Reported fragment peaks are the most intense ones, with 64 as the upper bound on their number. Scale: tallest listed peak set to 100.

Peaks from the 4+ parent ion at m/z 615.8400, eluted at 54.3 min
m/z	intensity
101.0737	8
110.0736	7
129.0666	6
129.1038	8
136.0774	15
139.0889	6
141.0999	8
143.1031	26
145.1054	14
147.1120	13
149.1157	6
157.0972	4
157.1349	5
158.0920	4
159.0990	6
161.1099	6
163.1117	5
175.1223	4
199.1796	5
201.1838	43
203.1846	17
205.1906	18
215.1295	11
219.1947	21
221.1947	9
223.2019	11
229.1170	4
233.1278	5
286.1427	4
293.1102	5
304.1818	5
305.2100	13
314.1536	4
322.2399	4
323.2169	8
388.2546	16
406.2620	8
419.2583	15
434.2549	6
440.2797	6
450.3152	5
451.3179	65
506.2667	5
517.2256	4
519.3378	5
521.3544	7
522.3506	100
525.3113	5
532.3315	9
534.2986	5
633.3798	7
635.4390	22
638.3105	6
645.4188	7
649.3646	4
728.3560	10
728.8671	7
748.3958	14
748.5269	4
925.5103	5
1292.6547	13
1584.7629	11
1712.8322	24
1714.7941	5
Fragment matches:
451.3179  y1 +K(itraq8)
522.3506  y2 +A
635.4390  y3 +I
748.5269  y4 +L
649.3646  y8^2+
406.2620  b1 +(itraq8)-T
519.3378  b2 +L
633.3798  b3 +N
1292.6547  b8
728.3560  b9^2+ +Y
1584.7629  b10 +E
1712.8322  b11 +Q
638.3105  b8-NH3^2+
136.0774  Imm-Y
305.2100  intact tag
Assignment: (itraq8)-TLNDMRQEYEQLIAK(itraq8) 99%
Calculated mass: 2459.3304 Da; Explained intensity: 42%; Cleavages seen: 11 of 14; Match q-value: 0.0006; From protein: Keratin, type I cytoskeletal 9 (KRT9, P35527); Residues: 322-336; Protein's organism: Homo sapiens; Neutral mass: 2459.331 Da; Residues the ladder does not order: D4-Q7

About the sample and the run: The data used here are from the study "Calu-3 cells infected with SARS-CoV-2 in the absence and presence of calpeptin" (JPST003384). Taxon: Homo sapiens. Sample details: strain: Calu-3; material: cells. Protein digestion was performed with trypsin. Instrument for these spectra: TripleTOF 5600.